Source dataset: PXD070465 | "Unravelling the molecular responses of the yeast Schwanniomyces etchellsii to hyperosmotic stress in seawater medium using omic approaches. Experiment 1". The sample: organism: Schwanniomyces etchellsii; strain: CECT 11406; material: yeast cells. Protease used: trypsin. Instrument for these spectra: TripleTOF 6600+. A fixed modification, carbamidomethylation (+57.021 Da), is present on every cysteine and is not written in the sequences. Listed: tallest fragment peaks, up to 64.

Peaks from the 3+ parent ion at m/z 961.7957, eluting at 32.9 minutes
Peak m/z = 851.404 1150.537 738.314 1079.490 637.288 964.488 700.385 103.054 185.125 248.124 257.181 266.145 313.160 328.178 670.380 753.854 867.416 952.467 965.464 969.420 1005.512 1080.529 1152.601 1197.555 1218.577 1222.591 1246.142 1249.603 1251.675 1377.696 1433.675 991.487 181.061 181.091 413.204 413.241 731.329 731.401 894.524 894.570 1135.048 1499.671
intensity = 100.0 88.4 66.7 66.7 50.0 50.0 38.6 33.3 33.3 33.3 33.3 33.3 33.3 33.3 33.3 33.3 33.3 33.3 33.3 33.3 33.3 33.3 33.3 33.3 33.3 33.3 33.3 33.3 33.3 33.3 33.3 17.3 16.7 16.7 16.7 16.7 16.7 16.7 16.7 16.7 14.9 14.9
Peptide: ALVDPQSTTFTEESAGVADLITTCSGGR (90%)
PTMs: only the fixed ones; Monoisotopic mass: 2882.3604 Da; Bonds covered: 8 of 27; Residues whose order the peaks leave open: A1-L2, V3-S14, A15-G16, T22-R28
Peak assignments: 851.404 is y8; 1150.537 is y11; 738.314 is y7; 1079.490 is y10; 964.488 is y9; 185.125 is b2; 1249.603 is y12; 1377.696 is y14